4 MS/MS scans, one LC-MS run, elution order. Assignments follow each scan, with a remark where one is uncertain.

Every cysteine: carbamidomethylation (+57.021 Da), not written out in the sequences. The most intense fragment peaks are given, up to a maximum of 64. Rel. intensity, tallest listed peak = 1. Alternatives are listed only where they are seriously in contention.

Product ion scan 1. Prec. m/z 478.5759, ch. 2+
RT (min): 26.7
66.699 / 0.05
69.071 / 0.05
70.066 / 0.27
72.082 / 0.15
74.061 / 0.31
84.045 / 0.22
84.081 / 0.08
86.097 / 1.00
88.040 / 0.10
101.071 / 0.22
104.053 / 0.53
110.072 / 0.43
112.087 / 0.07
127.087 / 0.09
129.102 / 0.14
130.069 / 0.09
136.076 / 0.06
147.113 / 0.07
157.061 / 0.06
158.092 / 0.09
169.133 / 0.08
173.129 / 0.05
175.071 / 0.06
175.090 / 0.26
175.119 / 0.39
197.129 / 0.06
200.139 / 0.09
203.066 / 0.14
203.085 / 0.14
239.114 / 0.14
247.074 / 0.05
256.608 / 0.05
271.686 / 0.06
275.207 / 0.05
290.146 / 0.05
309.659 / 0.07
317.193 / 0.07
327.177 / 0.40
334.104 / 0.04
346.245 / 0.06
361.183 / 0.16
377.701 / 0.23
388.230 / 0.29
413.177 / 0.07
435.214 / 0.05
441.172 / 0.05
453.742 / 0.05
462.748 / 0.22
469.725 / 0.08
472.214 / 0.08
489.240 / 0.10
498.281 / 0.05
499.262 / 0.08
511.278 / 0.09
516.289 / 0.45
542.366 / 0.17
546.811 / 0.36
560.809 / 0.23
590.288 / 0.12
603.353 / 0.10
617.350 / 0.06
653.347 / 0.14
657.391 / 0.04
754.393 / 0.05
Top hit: unassigned

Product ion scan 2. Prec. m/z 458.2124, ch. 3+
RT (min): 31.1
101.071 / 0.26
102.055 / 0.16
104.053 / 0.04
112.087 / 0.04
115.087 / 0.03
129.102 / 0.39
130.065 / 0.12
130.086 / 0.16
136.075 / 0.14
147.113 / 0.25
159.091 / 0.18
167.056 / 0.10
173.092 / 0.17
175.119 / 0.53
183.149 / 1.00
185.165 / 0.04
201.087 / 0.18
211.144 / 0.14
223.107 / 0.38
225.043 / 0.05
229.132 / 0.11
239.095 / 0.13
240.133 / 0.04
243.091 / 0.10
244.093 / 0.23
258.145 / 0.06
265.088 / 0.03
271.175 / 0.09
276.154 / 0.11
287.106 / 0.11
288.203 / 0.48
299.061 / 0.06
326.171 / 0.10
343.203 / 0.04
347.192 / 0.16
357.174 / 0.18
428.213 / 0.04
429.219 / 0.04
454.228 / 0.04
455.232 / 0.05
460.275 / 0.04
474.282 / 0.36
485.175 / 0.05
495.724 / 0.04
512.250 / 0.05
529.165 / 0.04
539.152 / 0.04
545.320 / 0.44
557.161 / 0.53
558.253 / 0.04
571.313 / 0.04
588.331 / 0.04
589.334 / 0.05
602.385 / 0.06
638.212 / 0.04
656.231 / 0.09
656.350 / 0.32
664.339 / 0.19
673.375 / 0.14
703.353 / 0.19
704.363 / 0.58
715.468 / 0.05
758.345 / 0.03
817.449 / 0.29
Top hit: unknown

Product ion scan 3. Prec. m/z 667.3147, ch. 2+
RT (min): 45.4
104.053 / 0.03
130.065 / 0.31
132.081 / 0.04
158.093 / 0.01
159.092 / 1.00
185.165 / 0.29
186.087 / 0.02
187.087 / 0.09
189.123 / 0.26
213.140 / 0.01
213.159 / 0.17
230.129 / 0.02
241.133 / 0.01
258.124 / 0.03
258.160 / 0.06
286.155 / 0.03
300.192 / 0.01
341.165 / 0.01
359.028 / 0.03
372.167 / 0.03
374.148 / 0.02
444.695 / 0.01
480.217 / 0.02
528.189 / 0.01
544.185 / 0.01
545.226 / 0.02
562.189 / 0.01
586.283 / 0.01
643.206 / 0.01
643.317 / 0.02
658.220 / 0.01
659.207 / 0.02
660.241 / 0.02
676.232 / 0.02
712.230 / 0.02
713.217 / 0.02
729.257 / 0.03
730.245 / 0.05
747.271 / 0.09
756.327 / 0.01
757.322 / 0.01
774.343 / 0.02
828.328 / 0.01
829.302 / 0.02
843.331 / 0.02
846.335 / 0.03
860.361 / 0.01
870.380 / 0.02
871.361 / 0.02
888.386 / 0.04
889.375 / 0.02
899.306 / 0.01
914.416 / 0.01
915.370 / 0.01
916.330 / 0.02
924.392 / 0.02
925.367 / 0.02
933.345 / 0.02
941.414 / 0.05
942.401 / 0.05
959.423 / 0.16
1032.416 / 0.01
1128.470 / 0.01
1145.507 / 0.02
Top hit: no peptide assigned

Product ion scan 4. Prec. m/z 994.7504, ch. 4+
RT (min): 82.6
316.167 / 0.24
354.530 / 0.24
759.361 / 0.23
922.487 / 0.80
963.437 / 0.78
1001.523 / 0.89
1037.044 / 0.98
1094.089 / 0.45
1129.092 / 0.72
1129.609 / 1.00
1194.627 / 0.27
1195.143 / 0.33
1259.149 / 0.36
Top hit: MIAWFGGAEPVTAEGAMALASAYQAIGQNPQATDLIRR, probability 60%
Annotated peaks: b3 (316.167) | y16++ (922.487) | b9 (963.437) | y18++ (1001.523) | y19++ (1037.044) | y21++ (1129.092) | y22++ (1194.627)

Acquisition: The sample was obtained from Caulobacter vibrioides. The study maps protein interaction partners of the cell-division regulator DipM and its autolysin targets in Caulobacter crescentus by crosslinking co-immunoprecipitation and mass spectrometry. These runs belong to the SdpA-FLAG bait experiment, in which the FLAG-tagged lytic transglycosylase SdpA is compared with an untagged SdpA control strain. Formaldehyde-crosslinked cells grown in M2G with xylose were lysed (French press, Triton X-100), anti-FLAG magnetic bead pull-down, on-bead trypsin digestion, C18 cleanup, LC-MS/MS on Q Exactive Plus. Sample details: strain: NA1000 derivative; material: cells; extract: anti-FLAG co-immunoprecipitation after formaldehyde crosslinking. Digestion was done with trypsin. Precursors were fragmented using HCD; instrument: Q Exactive Plus.